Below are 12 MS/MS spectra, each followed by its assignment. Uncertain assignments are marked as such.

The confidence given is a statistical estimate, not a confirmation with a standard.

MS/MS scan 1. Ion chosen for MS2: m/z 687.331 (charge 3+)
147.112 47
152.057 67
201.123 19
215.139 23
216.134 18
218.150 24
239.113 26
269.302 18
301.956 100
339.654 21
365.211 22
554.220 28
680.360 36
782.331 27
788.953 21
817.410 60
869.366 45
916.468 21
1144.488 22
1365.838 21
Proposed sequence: TTGEHEVDFQVHSEVFAK (highly likely)
Theoretical neutral mass: 2058.9647 Da | Matched intensity: 41% | Order not fixed by the main ion series: T1-D8, F9-Q10, S13-V15
Peak identities: 147.112: y1, 218.150: y2, 365.211: y3, 680.360: y6, 817.410: y7, 869.366: b8, 1144.488: b10, 201.123: y2-NH3

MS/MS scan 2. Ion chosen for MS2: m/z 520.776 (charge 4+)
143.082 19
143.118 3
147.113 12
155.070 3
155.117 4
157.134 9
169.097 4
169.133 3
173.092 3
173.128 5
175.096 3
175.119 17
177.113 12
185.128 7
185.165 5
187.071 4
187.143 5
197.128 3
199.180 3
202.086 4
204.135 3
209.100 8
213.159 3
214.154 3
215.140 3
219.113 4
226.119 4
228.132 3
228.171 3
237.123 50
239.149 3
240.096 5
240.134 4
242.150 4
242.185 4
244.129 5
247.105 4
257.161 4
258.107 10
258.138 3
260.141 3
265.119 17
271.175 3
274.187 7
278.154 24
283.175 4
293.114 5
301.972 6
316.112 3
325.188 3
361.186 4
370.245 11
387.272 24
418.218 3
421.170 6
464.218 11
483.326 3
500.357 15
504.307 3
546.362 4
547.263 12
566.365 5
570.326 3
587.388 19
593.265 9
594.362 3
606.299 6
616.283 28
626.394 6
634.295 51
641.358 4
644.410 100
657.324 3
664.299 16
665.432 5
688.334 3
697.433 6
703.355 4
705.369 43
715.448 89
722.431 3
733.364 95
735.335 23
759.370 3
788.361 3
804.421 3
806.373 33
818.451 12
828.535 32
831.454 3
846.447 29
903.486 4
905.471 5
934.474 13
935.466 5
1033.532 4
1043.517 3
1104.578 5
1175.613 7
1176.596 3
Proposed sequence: AATYEQIKAAVKAAAEGEMK (almost certain)
Theoretical neutral mass: 2079.0670 Da | Matched intensity: 18% | Order not fixed by the main ion series: Y4-Q6, I7-K8, G17-E18
Peak identities: 147.113: y1, 278.154: y2, 464.218: y4, 593.265: y5, 735.335: y7, 806.373: y8, 934.474: y9, 1033.532: y10, 1104.578: y11, 1175.613: y12, 143.082: b2, 244.129: b3, 664.299: b6, 905.471: b8, 260.141: y2-H2O, 788.361: y8-H2O, 226.119: b3-H2O, 759.370: b7-H2O

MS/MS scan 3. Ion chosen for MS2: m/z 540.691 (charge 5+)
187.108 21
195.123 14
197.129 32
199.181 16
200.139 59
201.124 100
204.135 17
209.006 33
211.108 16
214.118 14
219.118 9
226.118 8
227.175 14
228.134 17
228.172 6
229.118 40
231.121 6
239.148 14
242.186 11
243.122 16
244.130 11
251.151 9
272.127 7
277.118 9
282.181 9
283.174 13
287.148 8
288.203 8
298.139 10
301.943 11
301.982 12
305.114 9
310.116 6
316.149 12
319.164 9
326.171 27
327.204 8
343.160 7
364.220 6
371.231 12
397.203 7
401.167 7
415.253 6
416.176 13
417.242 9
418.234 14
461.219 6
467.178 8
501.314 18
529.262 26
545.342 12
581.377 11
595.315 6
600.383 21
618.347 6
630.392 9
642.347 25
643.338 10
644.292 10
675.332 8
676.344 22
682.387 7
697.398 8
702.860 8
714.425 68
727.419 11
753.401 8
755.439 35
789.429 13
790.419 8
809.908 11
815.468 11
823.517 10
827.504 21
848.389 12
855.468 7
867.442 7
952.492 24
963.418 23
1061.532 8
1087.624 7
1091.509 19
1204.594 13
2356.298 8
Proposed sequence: LLKDGDIVNIDVTVIKDGFHGDTSK (highly likely)
Theoretical neutral mass: 2698.4178 Da | Matched intensity: 15% | Order not fixed by the main ion series: K3-D6, V8-I10, D11-V12, T13-V14, G18-F19, H20-K25
Peak identities: 644.292: y6, 848.389: y8, 963.418: y9, 1091.509: y10, 1204.594: y11, 702.860: y13++, 809.908: y15++, 227.175: b2, 642.347: b6, 755.439: b7, 643.338: y12-H2O++, 199.181: a2

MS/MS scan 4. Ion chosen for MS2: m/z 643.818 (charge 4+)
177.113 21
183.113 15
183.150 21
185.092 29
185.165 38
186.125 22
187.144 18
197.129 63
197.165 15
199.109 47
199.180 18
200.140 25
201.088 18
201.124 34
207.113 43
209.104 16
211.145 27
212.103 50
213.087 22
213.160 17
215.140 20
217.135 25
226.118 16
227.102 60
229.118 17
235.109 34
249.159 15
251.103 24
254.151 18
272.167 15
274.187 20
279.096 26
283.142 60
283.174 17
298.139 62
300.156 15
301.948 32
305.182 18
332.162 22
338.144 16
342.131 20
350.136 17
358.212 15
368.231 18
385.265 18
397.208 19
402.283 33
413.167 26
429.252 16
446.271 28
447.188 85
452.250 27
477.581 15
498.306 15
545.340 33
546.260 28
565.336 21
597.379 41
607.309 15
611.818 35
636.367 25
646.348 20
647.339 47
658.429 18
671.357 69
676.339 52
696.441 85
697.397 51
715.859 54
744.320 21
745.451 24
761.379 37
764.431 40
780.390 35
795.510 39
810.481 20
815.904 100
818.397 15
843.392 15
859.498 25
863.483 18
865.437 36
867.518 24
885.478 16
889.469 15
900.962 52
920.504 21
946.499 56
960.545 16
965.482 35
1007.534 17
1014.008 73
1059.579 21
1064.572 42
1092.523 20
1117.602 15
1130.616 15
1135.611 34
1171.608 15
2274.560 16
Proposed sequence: VPAYDPEAVAEHAIGMMMTLNRR (highly likely)
Theoretical neutral mass: 2571.2396 Da | Matched intensity: 31% | Order not fixed by the main ion series: V1-P2, A3-D5, I14-R23
Peak identities: 611.818: y10++, 647.339: y11++, 715.859: y12++, 477.581: y12+++, 780.390: y13++, 815.904: y14++, 865.437: y15++, 900.962: y16++, 965.482: y17++, 1014.008: y18++, 676.339: y18+++, 197.129: b2, 546.260: b5, 843.392: b8, 1092.523: y9-NH3, 298.139: internal PEA, 300.156: internal EAV, 332.162: internal PAY, 342.131: internal DPE, 350.136: internal AYD, 397.208: internal PEAV, 413.167: internal DPEA, 447.188: internal PAYD

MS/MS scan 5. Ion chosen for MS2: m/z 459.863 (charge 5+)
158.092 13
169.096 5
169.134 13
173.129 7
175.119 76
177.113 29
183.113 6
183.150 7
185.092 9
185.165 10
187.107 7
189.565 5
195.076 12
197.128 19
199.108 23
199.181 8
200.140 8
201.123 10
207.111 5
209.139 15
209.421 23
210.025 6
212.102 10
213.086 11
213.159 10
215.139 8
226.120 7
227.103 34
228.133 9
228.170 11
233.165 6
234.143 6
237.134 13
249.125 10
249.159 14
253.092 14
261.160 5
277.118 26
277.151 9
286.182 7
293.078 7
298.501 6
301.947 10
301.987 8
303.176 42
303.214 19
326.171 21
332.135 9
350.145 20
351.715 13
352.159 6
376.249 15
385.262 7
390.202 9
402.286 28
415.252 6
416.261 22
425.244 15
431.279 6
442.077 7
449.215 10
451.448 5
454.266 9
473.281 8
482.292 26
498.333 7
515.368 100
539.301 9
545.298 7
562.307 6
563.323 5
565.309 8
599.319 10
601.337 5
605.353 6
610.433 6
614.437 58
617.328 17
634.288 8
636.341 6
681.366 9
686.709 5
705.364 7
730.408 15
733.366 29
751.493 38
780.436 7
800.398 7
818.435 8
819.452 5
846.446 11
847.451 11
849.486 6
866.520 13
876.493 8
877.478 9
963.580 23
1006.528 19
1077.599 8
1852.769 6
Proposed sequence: VPEVKYIFELNPDHVLVKR (almost certain)
Theoretical neutral mass: 2294.2787 Da | Matched intensity: 44% | Order not fixed by the main ion series: V1-P2, K5-I7, F8-L10
Peak identities: 175.119: y1, 303.214: y2, 402.286: y3, 515.368: y4, 614.437: y5, 751.493: y6, 376.249: y6++, 866.520: y7, 963.580: y8, 482.292: y8++, 1077.599: y9, 197.128: b2, 326.171: b3, 425.244: b4, 415.252: b7++, 158.092: y1-NH3, 286.182: y2-NH3, 385.262: y3-NH3, 498.333: y4-NH3, 849.486: y7-NH3, 473.281: y8-H2O++, 601.337: b10-NH3++, 169.134: a2, 350.145: internal PDH, 390.202: internal IFE, 449.215: internal PDHV, 454.266: internal PEVK, 617.328: internal PEVKY

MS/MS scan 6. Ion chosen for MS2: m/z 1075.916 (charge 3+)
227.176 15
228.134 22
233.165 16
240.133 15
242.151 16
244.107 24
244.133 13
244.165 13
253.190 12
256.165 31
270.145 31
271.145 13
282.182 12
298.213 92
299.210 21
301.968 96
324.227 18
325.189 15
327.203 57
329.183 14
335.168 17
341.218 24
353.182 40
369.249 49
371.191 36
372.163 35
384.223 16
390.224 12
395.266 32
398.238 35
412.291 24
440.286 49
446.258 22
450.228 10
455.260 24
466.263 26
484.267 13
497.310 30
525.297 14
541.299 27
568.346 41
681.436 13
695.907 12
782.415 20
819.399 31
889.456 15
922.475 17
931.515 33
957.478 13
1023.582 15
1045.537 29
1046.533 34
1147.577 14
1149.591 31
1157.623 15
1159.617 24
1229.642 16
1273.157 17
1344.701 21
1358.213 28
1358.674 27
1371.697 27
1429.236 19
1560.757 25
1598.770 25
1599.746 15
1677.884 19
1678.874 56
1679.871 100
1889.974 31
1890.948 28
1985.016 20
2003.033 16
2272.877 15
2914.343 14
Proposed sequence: AILAAAGIAEDVKISELSEGQIDTLRDEVAK (highly likely)
Theoretical neutral mass: 3224.7140 Da | Matched intensity: 37% | Order not fixed by the main ion series: A1-L3, A9-K13, S15-L17, S18-E19, G20-Q21, T24-D27, E28-K31
Peak identities: 446.258: y4, 931.515: y8, 466.263: y8++, 1046.533: y9, 1159.617: y10, 1344.701: y12, 1560.757: y14, 1889.974: y17, 2003.033: y18, 1273.157: y23++, 1358.213: y25++, 1429.236: y27++, 298.213: b3, 369.249: b4, 440.286: b5, 568.346: b7, 681.436: b8, 1985.016: y18-H2O, 412.291: a5, 242.151: internal AGI, 256.165: internal LAA, 327.203: internal LAAA, 371.191: internal GIAE

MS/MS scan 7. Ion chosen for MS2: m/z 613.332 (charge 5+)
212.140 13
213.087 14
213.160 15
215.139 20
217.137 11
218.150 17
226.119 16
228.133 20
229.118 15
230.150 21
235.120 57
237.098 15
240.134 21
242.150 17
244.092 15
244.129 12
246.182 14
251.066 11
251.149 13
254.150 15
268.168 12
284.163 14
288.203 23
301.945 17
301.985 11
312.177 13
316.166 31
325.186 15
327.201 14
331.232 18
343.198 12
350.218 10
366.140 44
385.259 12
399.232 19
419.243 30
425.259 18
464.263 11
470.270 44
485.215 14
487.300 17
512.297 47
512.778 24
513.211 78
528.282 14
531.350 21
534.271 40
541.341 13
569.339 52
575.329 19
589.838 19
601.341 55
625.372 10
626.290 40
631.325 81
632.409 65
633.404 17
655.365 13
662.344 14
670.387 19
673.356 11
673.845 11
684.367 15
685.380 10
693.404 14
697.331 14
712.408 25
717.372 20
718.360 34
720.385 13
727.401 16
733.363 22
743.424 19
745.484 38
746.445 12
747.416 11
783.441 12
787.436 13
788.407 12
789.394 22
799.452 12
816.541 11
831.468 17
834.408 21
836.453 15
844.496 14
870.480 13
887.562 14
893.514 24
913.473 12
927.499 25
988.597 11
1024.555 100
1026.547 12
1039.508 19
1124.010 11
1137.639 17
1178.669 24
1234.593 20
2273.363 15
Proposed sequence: HAEFLTQDDGVIHLLHVLPGSASLSLHR (highly likely)
Theoretical neutral mass: 3061.6098 Da | Matched intensity: 15% | Order not fixed by the main ion series: H1-F4, L5-V17, H27-R28
Peak identities: 312.177: y2, 425.259: y3, 512.297: y4, 625.372: y5, 712.408: y6, 783.441: y7, 870.480: y8, 927.499: y9, 464.263: y9++, 1024.555: y10, 512.778: y10++, 1137.639: y11, 485.215: b4

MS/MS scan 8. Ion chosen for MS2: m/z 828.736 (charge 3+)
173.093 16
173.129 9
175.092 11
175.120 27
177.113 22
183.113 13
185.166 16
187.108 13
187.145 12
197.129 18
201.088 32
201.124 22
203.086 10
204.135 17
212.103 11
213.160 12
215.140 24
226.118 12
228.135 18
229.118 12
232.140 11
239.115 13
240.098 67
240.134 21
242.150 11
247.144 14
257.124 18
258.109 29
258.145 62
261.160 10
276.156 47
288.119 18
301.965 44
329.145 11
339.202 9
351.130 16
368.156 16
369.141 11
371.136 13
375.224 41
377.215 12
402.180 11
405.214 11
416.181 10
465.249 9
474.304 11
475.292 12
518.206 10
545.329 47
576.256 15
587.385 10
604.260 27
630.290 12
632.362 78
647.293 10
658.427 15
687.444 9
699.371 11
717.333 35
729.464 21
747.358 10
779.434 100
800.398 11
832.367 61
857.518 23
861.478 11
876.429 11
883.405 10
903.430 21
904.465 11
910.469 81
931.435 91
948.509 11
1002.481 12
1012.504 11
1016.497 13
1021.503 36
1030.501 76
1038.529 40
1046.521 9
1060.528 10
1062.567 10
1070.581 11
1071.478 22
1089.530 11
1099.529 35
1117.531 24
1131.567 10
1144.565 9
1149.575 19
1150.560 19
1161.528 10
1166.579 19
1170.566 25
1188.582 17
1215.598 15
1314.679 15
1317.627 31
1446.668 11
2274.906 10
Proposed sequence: AMTYHLDVVSAEQQMFSGLVEK picked at isotope +1 (highly likely)
Theoretical neutral mass: 2482.1872 Da | Matched intensity: 62% | Order not fixed by the main ion series: A1-M2, T3-H5, G18-L19, E21-K22
Peak identities: 276.156: y2, 375.224: y3, 545.329: y5, 632.362: y6, 779.434: y7, 910.469: y8, 1038.529: y9, 1166.579: y10, 203.086: b2, 604.260: b5, 717.333: b6, 832.367: b7, 931.435: b8, 1030.501: b9, 1117.531: b10, 1188.582: b11, 1317.627: b12, 258.145: y2-H2O, 1021.503: y9-NH3, 1149.575: y10-NH3, 1012.504: b9-H2O, 1099.529: b10-H2O, 1170.566: b11-H2O, 175.092: a2, 576.256: a5, 173.093: internal AE-CO, 185.166: internal LV-CO, 187.108: internal VS, 201.088: internal AE, 201.124: internal LD-CO, 213.160: internal LV, 229.118: internal LD, 240.098: internal EQ-H2O, 257.124: internal QQ, 258.109: internal EQ, 288.119: internal SAE, 329.145: internal AEQ, 402.180: internal TYH, 405.214: internal FSGL, 416.181: internal SAEQ, 465.249: internal HLDV

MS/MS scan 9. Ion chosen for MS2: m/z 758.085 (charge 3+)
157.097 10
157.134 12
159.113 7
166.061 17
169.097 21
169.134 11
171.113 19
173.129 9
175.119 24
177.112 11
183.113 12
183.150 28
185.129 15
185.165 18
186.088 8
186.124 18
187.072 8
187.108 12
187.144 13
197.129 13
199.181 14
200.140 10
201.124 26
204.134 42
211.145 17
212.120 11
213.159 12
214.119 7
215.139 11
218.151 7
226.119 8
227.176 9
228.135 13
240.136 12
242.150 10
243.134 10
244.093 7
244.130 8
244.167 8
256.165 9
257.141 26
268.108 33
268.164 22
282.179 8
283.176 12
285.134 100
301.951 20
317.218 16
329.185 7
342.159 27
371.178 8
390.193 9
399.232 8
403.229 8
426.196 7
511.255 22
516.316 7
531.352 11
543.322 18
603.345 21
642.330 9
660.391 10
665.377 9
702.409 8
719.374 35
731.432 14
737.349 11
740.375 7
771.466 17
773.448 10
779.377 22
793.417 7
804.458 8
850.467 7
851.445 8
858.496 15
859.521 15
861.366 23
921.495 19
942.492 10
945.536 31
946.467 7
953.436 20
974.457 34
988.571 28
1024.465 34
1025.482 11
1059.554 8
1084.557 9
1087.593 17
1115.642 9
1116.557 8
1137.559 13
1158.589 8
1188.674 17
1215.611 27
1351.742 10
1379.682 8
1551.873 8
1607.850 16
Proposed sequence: FHGPIIGAGAYTVEKAETLIGK (almost certain)
Theoretical neutral mass: 2271.2263 Da | Matched intensity: 30% | Order not fixed by the main ion series: F1-H2, P4-I6, G7-G9, T12-V13, T18-L19, G21-K22
Peak identities: 204.134: y2, 317.218: y3, 159.113: y3++, 531.352: y5, 660.391: y6, 731.432: y7, 859.521: y8, 988.571: y9, 1188.674: y11, 1351.742: y12, 1607.850: y16, 285.134: b2, 342.159: b3, 665.377: b6, 850.467: b9, 921.495: b10, 1084.557: b11, 186.124: y2-H2O, 187.108: y2-NH3, 257.141: a2, 186.088: internal GAG, 242.150: internal IGA, 268.164: internal GPI

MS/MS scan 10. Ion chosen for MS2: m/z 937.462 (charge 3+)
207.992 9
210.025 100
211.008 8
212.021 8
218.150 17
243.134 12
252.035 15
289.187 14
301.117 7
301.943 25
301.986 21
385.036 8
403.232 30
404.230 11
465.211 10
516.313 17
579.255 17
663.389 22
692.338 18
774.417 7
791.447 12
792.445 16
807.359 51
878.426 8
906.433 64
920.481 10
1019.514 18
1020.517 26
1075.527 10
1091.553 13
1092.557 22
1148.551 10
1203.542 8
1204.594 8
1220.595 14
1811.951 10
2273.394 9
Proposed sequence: no peptide assigned

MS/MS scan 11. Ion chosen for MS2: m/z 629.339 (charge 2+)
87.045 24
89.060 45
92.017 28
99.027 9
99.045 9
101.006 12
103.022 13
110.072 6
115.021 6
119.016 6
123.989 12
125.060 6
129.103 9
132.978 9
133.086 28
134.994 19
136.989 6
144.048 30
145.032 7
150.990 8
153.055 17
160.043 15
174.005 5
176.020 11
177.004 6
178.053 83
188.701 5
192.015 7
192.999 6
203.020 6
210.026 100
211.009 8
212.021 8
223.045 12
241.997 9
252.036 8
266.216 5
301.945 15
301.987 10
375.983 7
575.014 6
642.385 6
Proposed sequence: no confident match

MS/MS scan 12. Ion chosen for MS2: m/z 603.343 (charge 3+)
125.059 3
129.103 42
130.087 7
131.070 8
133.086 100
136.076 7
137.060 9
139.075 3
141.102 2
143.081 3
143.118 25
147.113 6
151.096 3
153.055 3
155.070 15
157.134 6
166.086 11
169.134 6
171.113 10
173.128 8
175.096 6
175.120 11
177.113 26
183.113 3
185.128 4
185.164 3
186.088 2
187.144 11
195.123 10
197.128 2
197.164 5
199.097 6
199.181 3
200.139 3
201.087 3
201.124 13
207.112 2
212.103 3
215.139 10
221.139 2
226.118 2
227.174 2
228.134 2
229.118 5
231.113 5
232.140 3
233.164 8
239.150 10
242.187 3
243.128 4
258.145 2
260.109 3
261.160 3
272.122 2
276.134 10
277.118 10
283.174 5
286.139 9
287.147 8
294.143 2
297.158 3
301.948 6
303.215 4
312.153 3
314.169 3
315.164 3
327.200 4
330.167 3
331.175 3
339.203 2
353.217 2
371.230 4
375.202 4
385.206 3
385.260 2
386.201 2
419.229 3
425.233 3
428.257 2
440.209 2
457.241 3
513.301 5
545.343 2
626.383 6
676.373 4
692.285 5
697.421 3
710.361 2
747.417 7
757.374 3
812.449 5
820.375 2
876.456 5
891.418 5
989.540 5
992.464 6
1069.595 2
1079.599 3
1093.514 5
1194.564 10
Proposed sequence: none found

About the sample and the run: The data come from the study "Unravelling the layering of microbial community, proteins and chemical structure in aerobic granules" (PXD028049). The protease here was trypsin. MS used: Q Exactive HF.